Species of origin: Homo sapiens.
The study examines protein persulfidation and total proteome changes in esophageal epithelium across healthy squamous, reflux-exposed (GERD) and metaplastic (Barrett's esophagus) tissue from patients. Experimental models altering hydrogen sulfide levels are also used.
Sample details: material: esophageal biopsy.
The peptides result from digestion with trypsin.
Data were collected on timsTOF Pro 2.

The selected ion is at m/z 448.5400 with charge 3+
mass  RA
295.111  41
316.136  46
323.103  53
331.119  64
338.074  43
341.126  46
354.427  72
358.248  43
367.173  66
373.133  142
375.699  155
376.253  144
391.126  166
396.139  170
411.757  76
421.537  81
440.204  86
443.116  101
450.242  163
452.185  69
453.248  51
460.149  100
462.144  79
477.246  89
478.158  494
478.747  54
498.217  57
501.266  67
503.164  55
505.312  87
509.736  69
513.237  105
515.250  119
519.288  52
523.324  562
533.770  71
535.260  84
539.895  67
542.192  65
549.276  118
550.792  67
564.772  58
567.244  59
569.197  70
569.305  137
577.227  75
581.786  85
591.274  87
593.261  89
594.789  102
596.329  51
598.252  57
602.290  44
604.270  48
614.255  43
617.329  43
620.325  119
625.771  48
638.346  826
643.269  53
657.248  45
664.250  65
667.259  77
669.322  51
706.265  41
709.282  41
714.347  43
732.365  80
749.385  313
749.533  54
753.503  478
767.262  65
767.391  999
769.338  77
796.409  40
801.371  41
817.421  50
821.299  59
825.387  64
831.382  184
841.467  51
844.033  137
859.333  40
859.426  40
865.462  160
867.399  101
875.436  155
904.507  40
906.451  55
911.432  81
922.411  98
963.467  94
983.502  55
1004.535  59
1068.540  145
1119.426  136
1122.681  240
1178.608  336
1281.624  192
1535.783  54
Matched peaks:
376.253  y3+ +KTK
523.324  y4+ +F
638.346  y5+ +D
767.391  y6+ +E
477.246  y8++ +SV
391.126  b3+ +M(+15.99)QD
478.158  b4+ +S
577.227  b5+ +V
706.265  b6+ +E
821.299  b7+ +D
358.248  y3-H2O+
505.312  y4-H2O+
749.385  y6-H2O+
460.149  b4-H2O+
ID: M(+15.99)QDSVEDFKTK (very high, 99%)
Monoisotopic mass: 1342.6075 Da | Mass error: -6.9 ppm | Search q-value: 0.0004 | Order taken from the database: M1-D3, K9-K11